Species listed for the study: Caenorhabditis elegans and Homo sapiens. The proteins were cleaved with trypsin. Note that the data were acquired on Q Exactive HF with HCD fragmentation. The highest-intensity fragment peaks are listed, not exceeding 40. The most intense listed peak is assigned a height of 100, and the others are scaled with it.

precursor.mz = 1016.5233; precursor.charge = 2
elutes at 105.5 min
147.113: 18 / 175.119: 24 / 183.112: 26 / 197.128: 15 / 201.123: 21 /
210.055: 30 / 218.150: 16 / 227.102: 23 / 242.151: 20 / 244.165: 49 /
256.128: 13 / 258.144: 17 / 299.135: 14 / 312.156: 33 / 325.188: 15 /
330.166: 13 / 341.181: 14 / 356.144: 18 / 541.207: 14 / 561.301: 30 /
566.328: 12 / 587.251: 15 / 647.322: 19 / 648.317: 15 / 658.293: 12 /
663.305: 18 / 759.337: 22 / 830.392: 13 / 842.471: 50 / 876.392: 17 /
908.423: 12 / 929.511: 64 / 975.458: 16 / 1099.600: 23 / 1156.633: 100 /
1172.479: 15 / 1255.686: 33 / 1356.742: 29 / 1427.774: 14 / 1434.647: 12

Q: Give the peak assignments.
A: 147.113: y(1), 218.150: y(2), 561.301: y(6), 842.471: y(9), 929.511: y(10), 1099.600: y(12), 1156.633: y(13), 1255.686: y(14), 1356.742: y(15), 1427.774: y(16), 201.123: b(2), 330.166: b(3), 183.112: b(2)-H2O, 312.156: b(3)-H2O, 587.251: b(6)-H2O, 658.293: b(7)-H2O, 759.337: b(8)-H2O, 256.128: SPA internal, 258.144: TVG internal

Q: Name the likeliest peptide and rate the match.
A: VTEMGSATVGGISPALSANAAK
Conf.: near certain, 99%

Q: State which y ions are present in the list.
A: y1, y2, y6, y9, y10, y12, y13, y14, y15 and y16.